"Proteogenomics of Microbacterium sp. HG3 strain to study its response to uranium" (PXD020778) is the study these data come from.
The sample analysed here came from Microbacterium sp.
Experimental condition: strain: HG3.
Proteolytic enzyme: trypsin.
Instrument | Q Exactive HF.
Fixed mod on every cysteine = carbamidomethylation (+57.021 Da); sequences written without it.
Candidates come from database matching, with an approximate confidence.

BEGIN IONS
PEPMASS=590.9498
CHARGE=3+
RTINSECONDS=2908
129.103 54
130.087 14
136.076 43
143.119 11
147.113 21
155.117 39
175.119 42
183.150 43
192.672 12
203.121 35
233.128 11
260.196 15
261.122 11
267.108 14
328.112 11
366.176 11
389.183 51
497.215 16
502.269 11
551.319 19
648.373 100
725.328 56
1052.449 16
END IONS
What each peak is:
147.11,y1
260.20,y2
551.32,y4
648.37,y5
497.22,b4
725.33,b6
129.10,y1-H2O
130.09,y1-NH3
203.12,a2
233.13,PY-CO internal
261.12,PY internal
267.11,EH internal
328.11,DPD internal
366.18,HID internal
389.18,PYQ internal
502.27,PYQL internal
136.08,Y immonium
Assignment: VMEHIDPDDAPYQLK (99%)
Modifications: none
Calculated monoisotopic mass: 1769.8294 Da
Precursor error: -1.1 ppm
Explained intensity: 75%
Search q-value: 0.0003